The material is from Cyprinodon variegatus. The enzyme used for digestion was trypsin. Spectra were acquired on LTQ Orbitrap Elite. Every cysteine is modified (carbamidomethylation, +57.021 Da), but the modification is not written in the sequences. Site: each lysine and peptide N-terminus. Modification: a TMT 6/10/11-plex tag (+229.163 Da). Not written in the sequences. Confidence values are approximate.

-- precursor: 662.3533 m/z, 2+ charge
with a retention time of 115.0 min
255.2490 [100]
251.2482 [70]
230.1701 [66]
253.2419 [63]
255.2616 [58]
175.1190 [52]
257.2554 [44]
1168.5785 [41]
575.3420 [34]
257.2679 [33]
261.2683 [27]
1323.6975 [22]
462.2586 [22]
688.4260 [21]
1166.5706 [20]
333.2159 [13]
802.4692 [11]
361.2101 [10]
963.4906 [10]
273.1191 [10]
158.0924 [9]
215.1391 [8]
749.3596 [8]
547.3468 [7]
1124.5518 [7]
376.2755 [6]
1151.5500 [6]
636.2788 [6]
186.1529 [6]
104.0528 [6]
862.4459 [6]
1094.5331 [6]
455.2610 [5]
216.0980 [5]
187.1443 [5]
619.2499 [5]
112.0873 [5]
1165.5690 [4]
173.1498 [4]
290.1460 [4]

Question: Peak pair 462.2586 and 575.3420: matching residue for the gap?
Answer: Between the peaks lies a gap of 113.0834, matching leucine or isoleucine (L/I), for which the residue mass is 113.0841.

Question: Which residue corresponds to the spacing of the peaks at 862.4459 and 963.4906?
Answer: The two peaks differ by 101.0447; this matches threonine (T), residue mass 101.0477.

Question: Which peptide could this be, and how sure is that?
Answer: MTLLNTMDR, probability 0.99

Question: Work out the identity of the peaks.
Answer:
y1: 175.1190
y2: 290.1460
y5: 636.2788
y6: 749.3596
y7: 862.4459
y8: 963.4906
b1: 361.2101
b2: 462.2586
b3: 575.3420
b4: 688.4260
b5: 802.4692
y1-NH3: 158.0924
y2-NH3: 273.1191
y5-NH3: 619.2499
a1: 333.2159
a3: 547.3468
precursor: 1323.6975
imm. M: 104.0528
imm. R-NH3: 112.0873
intact tag: 230.1701

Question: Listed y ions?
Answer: y1, y2, y5, y6, y7 and y8.

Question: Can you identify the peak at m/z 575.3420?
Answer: For m/z 575.3420, the assignment is b3: the first 3 residues (MTL), charge 1+.

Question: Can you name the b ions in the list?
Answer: b1, b2, b3, b4 and b5.

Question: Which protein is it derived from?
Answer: 2-oxoisovalerate dehydrogenase subunit alpha (A0A3Q2FDY7), residues 71 to 79.